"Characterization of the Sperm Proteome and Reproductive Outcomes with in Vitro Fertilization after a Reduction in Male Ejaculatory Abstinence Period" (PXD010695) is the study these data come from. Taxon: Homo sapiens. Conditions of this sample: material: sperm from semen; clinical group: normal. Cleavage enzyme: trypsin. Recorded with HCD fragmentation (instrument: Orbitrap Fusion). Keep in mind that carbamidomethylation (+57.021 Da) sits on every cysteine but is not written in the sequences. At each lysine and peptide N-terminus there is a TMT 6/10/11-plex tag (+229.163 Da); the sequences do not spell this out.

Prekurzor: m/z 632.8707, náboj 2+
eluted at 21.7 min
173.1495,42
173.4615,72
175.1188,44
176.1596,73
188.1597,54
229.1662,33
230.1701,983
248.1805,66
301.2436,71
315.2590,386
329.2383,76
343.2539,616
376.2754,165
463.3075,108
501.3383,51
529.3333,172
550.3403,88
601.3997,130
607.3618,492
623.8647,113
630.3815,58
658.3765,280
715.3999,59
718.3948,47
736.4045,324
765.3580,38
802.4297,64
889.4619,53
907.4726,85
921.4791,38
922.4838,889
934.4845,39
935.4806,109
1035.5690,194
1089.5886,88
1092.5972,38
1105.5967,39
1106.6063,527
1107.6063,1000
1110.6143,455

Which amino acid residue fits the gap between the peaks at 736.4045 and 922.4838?
The step is 186.0793; tryptophan (W) has residue mass 186.0793 and matches it.

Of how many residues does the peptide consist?
Its length is 7 residues.

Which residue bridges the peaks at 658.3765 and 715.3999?
Subtraction gives 57.0234, which matches the residue mass of glycine (G) (57.0215).

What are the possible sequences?
IWEGSSK, high

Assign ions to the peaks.
376.2754 is y1+ | 463.3075 is y2+ | 550.3403 is y3+ | 607.3618 is y4+ | 736.4045 is y5+ | 922.4838 is y6+ | 343.2539 is b1+ | 529.3333 is b2+ | 658.3765 is b3+ | 715.3999 is b4+ | 802.4297 is b5+ | 889.4619 is b6+ | 718.3948 is y5-H2O+ | 315.2590 is a1+ | 501.3383 is a2+ | 630.3815 is a3+ | 623.8647 is precursor-H2O++ | 230.1701 is whole tag